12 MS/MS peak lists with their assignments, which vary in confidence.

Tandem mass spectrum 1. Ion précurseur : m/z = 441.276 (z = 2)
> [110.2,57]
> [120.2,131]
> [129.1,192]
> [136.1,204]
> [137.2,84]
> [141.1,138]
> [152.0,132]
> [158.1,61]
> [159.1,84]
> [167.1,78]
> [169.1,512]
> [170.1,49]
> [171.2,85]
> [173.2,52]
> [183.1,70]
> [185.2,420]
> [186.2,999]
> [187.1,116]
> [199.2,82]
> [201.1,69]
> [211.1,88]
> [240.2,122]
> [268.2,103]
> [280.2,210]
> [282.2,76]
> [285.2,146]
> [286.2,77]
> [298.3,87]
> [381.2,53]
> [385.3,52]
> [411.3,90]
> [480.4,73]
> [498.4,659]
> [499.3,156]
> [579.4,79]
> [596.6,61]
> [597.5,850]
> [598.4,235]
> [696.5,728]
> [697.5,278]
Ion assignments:
- y1+ +R[Label:13C(6)15N(4)], 185.2
- y2+ +I, 298.3
- y3+ +L, 411.3
- y4+ +S, 498.4
- y5+ +V, 597.5
- y6+ +V, 696.5
- b2+ +GQ, 186.2
- b3+ +V, 285.2
- b7+, 697.5
- y1-H2O+, 167.1
- y2-H2O+, 280.2
- y4-H2O+, 480.4
- y5-H2O+, 579.4
- b2-NH3+, 169.1
- b3-NH3+, 268.2
- a2+, 158.1
- y4+ iso1, 499.3
- y5+ iso1, 598.4
Hits:
1) GQVVSLIR[Label:13C(6)15N(4)], probability 0.99
Modifications: a heavy SILAC label on R8; Formula: C32[13C]6H70N8[15N]4O11; Backbone bonds with an ion: 6 of 7; Neutral mass: 880.537 Da

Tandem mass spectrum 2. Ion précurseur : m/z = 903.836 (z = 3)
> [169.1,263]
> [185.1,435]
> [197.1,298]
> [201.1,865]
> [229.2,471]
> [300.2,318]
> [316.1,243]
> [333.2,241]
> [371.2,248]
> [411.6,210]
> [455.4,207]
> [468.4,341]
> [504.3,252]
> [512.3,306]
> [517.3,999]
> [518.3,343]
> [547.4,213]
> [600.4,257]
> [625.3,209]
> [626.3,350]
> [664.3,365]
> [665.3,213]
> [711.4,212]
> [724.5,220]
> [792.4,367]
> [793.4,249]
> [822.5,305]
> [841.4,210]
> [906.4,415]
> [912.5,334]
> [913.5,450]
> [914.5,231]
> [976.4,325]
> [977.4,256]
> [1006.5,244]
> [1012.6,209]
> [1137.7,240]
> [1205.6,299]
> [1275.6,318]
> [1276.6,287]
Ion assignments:
- y2+ +WK, 333.2
- y4+ +PS, 517.3
- y5+ +M[Oxidation], 664.3
- y6+ +Q, 792.4
- y8+ +AL, 976.4
- y11+ +ADL, 1275.6
- y15++, 822.5
- b2+ +DL, 229.2
- b3+ +S, 316.1
- b5+ +PV, 512.3
- b6+ +I, 625.3
- b7+ +V, 724.5
- b11+, 1137.7
- b12++ +L, 626.3
- a2+, 201.1
- y4+ iso1, 518.3
- y8+ iso1, 977.4
- y11+ iso1, 1276.6
Hits:
1) DLSPVIVTQLALAIADLALQM[Oxidation]PSWK, probability 0.99
Modifications: oxidation on M21; Formula: C124H205N29O36S; Backbone bonds with an ion: 14 of 24; Neutral mass: 2708.486 Da

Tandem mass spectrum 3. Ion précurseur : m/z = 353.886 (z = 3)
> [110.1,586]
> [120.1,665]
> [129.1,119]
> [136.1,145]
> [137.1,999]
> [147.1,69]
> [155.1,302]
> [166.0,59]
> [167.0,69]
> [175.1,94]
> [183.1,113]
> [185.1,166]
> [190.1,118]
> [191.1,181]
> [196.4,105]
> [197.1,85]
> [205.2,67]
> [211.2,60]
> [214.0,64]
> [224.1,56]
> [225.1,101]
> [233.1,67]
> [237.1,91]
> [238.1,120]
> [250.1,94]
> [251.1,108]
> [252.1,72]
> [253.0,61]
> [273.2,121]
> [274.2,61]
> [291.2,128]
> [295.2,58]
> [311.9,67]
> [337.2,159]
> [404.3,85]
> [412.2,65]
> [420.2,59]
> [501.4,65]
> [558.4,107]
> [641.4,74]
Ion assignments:
- y1+ +K[Label:13C(6)15N(2)], 155.1
- y2+ +K[Label:13C(6)15N(2)], 291.2
- y3+ +L, 404.3
- y4+ +P, 501.4
- y4++, 251.1
- y5+ +G, 558.4
- y1-H2O+, 137.1
- y2-H2O+, 273.2
- b2-H2O+, 190.1
- b2-NH3+, 191.1
- b3-H2O+, 337.2
- F immonium, 120.1
Hits:
1) K[Label:13C(6)15N(2)]AFM[Oxidation]GPLK[Label:13C(6)15N(2)]K[Label:13C(6)15N(2)], probability 0.99
Modifications: a heavy SILAC label on K1, oxidation on M4, a heavy SILAC label on K8 and a heavy SILAC label on K9; Formula: C30[13C]18H82N6[15N]6O11S; Backbone bonds with an ion: 5 of 8; Neutral mass: 1058.636 Da

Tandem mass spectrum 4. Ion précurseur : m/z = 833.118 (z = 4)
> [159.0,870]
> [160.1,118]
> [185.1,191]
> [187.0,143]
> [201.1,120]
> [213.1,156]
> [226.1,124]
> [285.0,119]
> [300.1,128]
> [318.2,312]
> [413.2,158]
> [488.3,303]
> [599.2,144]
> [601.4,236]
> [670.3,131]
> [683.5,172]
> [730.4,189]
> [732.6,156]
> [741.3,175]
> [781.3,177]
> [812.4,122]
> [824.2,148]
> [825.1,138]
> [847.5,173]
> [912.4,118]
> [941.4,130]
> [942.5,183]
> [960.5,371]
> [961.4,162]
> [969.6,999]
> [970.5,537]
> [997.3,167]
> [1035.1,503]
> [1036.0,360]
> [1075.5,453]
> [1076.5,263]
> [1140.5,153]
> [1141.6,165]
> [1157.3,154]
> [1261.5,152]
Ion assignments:
- y2+ +YK[Label:13C(6)15N(2)], 318.2
- y4+ +GL, 488.3
- y5+ +L, 601.4
- y6+ +E, 730.4
- y8+ +ET, 960.5
- y9+ +D, 1075.5
- y10+ +W, 1261.5
- b4+, 413.2
- b6+ +GE, 599.2
- b7+ +A, 670.3
- b8+ +A, 741.3
- b9+ +A, 812.4
- b10+ +E, 941.4
- b12+ +TD, 1157.3
- b17++, 847.5
- b19++ +ED, 969.6
- b20++ +M, 1035.1
- y8-H2O+, 942.5
- b6++ or y2-H2O+, 300.1
- b16-NH3++ or b16-H2O++, 781.3
- W immonium, 159.0
- y8+ iso1, 961.4
- y9+ iso1, 1076.5
Hits:
1) SSTHGEAAAETDSR[Label:13C(6)15N(4)]PADEDMWDETELGLYK[Label:13C(6)15N(2)], probability 0.99
Modifications: a heavy SILAC label on R14 and a heavy SILAC label on K30; Formula: C126[13C]12H207N31[15N]6O56S; Backbone bonds with an ion: 16 of 29; Neutral mass: 3328.443 Da

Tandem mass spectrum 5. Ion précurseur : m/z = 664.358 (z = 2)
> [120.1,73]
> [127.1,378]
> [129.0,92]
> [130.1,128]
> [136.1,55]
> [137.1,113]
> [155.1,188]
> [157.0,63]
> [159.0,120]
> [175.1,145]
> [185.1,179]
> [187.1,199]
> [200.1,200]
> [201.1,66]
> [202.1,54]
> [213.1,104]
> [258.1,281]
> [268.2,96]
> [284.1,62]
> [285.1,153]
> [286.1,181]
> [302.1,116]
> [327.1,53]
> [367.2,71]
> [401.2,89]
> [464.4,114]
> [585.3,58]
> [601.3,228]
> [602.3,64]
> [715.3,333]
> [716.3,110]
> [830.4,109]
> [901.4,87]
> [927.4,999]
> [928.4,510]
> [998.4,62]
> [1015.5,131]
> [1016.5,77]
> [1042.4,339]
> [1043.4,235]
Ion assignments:
- y1+ +K[Label:13C(6)15N(2)], 155.1
- y2+ +L, 268.2
- y3+ +V, 367.2
- y5+ +AF, 585.3
- y8+ +SND, 901.4
- y9+ +N, 1015.5
- b2+ +AG, 129.0
- b3+ +A, 200.1
- y1-H2O+, 137.1
- y9-NH3+, 998.4
- b11-H2O+, 1042.4
- a4+, 285.1
- a8+, 715.3
- F immonium, 120.1
- y9+ iso1, 1016.5
Hits:
1) AGALNSNDAFVLK[Label:13C(6)15N(2)], probability 0.99
Modifications: a heavy SILAC label on K13; Formula: C52[13C]6H94N14[15N]2O19; Backbone bonds with an ion: 8 of 12; Neutral mass: 1326.701 Da

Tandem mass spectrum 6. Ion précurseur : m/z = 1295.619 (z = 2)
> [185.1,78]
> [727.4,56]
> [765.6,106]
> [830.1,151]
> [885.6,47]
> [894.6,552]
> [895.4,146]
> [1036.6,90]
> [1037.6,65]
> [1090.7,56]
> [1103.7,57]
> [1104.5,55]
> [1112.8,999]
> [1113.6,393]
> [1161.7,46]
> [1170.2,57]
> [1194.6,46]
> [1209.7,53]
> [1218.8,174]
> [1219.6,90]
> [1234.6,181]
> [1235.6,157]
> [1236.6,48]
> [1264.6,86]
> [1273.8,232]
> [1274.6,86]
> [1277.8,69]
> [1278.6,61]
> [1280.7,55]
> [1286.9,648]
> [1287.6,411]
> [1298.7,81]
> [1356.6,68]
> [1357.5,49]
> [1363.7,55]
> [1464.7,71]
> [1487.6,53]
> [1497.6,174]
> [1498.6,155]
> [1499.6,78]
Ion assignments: no ion series assigned
Hits: no reliable match
Neutral mass: 2589.223 Da

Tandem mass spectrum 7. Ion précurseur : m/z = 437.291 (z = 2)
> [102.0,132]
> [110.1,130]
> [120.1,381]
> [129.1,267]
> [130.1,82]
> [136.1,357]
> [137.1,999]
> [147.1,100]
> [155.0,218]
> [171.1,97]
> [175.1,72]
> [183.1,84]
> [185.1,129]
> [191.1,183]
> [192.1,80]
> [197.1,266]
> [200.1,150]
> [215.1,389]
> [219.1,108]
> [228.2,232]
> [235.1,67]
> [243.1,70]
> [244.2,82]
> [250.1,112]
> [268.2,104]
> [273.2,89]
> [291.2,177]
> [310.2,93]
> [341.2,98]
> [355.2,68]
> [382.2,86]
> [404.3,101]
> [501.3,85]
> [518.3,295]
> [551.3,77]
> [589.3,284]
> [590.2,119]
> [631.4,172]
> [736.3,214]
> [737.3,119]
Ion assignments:
- y1+ +K[Label:13C(6)15N(2)], 155.0
- y2+ +K[Label:13C(6)15N(2)], 291.2
- y3+ +L, 404.3
- y4+ +N, 518.3
- y5+ +L, 631.4
- b2+ +EL, 243.1
- y1-H2O+, 137.1
- y2-H2O+, 273.2
- y4-NH3+, 501.3
- a1+, 102.0
- a2+, 215.1
Hits:
1) ELLNLK[Label:13C(6)15N(2)]K[Label:13C(6)15N(2)], probability 0.99
Modifications: a heavy SILAC label on K6 and a heavy SILAC label on K7; Formula: C27[13C]12H72N6[15N]4O11; Backbone bonds with an ion: 5 of 6; Neutral mass: 872.567 Da

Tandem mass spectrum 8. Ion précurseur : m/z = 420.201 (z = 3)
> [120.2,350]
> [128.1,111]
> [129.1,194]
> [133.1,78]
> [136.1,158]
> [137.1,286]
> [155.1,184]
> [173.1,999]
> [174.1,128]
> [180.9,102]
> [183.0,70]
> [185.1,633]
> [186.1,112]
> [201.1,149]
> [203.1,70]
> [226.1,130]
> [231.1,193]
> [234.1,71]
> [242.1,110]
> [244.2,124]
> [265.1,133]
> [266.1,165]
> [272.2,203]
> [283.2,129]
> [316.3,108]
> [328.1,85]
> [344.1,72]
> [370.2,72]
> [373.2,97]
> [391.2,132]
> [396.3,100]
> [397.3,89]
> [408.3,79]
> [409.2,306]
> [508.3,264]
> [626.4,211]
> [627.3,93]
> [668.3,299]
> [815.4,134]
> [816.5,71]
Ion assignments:
- y1+ +R[Label:13C(6)15N(4)], 185.1
- y2+ +S, 272.2
- y3+ +H, 409.2
- y4+ +V, 508.3
- y5+ +C[Carbamidomethyl], 668.3
- y6+ +F, 815.4
- y6++, 408.3
- b2+ +TV, 201.1
- y3-H2O+, 391.2
- b2-H2O+, 183.0
- a2+, 173.1
- F immonium, 120.2
- y6+ iso1, 816.5
Hits:
1) TVENFC[Carbamidomethyl]VHSR[Label:13C(6)15N(4)], probability 0.99
Modifications: carbamidomethylation on C6 and a heavy SILAC label on R10; Formula: C46[13C]6H81N13[15N]4O17S; Backbone bonds with an ion: 7 of 9; Neutral mass: 1257.581 Da

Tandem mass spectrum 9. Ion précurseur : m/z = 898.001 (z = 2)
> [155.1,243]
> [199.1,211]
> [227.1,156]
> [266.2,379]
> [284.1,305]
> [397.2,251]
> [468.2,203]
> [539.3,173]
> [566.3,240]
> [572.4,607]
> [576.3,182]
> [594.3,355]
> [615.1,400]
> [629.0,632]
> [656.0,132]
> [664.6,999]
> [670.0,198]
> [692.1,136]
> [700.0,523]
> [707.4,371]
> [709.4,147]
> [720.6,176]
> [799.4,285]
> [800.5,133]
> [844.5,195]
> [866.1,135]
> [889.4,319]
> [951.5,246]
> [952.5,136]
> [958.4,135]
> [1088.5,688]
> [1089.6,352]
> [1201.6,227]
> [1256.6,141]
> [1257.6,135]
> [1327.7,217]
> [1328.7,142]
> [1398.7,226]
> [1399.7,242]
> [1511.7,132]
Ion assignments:
- y1+ +K[Label:13C(6)15N(2)], 155.1
- y2+ +E, 284.1
- y3+ +I, 397.2
- y4+ +A, 468.2
- y5+ +A, 539.3
- y7+ +GL, 709.4
- y9+ +NQ, 951.5
- y10+ +H, 1088.5
- y11+ +I, 1201.6
- y12++ +H, 670.0
- y13++ +T, 720.6
- b2+ +LL, 227.1
- b5+ +ETH, 594.3
- b6+ +I, 707.4
- b7+ +H, 844.5
- b8+ +N, 958.4
- b10++ +QG, 572.4
- b11+ +L, 1256.6
- b11++, 629.0
- b12+ +A, 1327.7
- b12++, 664.6
- b13+ +A, 1398.7
- b13++, 700.0
- b14+ +I, 1511.7
- y2-H2O+, 266.2
- b5-H2O+, 576.3
- a2+, 199.1
- a5+, 566.3
- parent-H2O++, 889.4
- y9+ iso1, 952.5
- y10+ iso1, 1089.6
- b11+ iso1, 1257.6
- b12+ iso1, 1328.7
- b13+ iso1, 1399.7
Hits:
1) LLETHIHNQGLAAIEK[Label:13C(6)15N(2)], probability 0.99
Modifications: a heavy SILAC label on K16; Formula: C73[13C]6H131N21[15N]2O24; Backbone bonds with an ion: 14 of 15; Neutral mass: 1793.987 Da

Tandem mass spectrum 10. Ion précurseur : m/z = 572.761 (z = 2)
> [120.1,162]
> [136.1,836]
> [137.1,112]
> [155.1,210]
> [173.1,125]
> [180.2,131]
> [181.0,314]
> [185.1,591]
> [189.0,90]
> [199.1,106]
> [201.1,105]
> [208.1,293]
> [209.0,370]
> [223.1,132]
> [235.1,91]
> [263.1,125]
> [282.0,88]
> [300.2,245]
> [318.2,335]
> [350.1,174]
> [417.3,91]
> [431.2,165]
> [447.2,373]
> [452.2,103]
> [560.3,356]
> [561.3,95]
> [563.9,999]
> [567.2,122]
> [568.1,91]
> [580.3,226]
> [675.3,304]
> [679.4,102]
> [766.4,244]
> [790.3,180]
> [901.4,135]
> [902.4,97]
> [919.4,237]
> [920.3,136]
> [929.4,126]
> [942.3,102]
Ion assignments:
- y1+ +R[Label:13C(6)15N(4)], 185.1
- y2+ +D, 300.2
- y3+ +F, 447.2
- y4+ +L, 560.3
- y5+ +D, 675.3
- y6+ +D, 790.3
- y7+ +E, 919.4
- y7-H2O+, 901.4
- b2-H2O+, 208.1
- b2-NH3+, 209.0
- b4-H2O+, 452.2
- b5-H2O+, 567.2
- b8-H2O+, 942.3
- parent-H2O++, 563.9
- F immonium, 120.1
- y4+ iso1, 561.3
- y7-H2O+ iso1, 902.4
- y7+ iso1, 920.3
Hits:
1) QPEDDLFDR[Label:13C(6)15N(4)], probability 0.99
Modifications: a heavy SILAC label on R9; Formula: C42[13C]6H71N9[15N]4O19; Backbone bonds with an ion: 7 of 8; Neutral mass: 1143.507 Da

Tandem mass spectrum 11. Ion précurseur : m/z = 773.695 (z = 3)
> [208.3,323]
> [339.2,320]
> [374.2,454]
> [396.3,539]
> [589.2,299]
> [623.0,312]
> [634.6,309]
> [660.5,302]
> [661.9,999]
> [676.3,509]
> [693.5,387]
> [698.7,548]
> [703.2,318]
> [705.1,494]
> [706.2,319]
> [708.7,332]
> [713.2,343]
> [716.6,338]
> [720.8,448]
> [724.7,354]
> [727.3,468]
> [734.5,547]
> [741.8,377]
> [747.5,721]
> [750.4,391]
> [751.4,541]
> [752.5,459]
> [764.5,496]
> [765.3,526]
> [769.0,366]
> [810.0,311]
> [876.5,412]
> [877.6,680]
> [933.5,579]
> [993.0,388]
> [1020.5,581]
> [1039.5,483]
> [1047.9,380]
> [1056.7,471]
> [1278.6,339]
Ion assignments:
- y3+ +PNR[Label:13C(6)15N(4)], 396.3
- y5+ +GK[Label:13C(6)15N(2)], 589.2
- y6+ +S, 676.3
- y7+ +A, 747.5
- y8+ +E, 876.5
- y9+ +G, 933.5
- y10+ +S, 1020.5
- y13++ +MEQ, 705.1
- y16++ +SEE, 877.6
- y19++ +QET, 1056.7
- b2+ +AK[Label:13C(6)15N(2)], 208.3
Hits:
1) AK[Label:13C(6)15N(2)]QETSEEMEQSGEASGK[Label:13C(6)15N(2)]PNR[Label:13C(6)15N(4)], probability 0.99
Modifications: a heavy SILAC label on K2, a heavy SILAC label on K18 and a heavy SILAC label on R21; Formula: C72[13C]18H149N21[15N]8O39S; Backbone bonds with an ion: 10 of 20; Neutral mass: 2318.063 Da

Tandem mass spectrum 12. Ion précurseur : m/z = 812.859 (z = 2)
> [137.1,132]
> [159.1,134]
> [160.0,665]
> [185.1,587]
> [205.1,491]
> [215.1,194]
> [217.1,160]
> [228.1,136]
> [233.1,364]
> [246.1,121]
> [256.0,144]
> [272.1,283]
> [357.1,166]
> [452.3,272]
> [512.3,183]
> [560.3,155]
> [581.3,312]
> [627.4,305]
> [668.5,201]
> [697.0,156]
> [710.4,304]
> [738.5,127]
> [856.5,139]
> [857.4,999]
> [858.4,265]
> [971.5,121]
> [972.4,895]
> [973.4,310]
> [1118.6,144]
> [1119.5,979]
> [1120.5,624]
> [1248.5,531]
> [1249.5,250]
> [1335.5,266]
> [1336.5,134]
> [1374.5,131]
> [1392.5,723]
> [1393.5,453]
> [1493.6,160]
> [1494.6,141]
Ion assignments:
- y1+ +R[Label:13C(6)15N(4)], 185.1
- y3+ +MK[Label:13C(6)15N(2)], 452.3
- y4+ +E, 581.3
- y5+ +E, 710.4
- y6+ +F, 857.4
- y7+ +D, 972.4
- y8+ +F, 1119.5
- y8++, 560.3
- y9+ +E, 1248.5
- y10+ +S, 1335.5
- y10++, 668.5
- y11+ +G, 1392.5
- y11++, 697.0
- y12+ +T, 1493.6
- b2+ +MT, 233.1
- y11-H2O+, 1374.5
- y12-H2O++, 738.5
- b2-H2O+, 215.1
- b3-H2O+, 272.1
- a2+, 205.1
- y6+ iso1, 858.4
- y7+ iso1, 973.4
- y8+ iso1, 1120.5
- y9+ iso1, 1249.5
- y10+ iso1, 1336.5
- y11+ iso1, 1393.5
- y12+ iso1, 1494.6
Hits:
1) MTGSEFDFEEMK[Label:13C(6)15N(2)]R[Label:13C(6)15N(4)], probability 0.99
Modifications: a heavy SILAC label on K12 and a heavy SILAC label on R13; Formula: C56[13C]12H103N11[15N]6O24S2; Backbone bonds with an ion: 11 of 12; Neutral mass: 1623.703 Da

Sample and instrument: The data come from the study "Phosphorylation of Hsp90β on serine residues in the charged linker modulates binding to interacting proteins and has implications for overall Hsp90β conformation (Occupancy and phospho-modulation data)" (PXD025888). Sample origin: Homo sapiens. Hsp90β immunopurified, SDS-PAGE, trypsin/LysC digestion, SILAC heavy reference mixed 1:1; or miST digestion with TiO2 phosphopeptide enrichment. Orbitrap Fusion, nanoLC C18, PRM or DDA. Note that the instrument was Orbitrap Fusion. Fragments were measured at unit resolution, so match them within 0.5 m/z.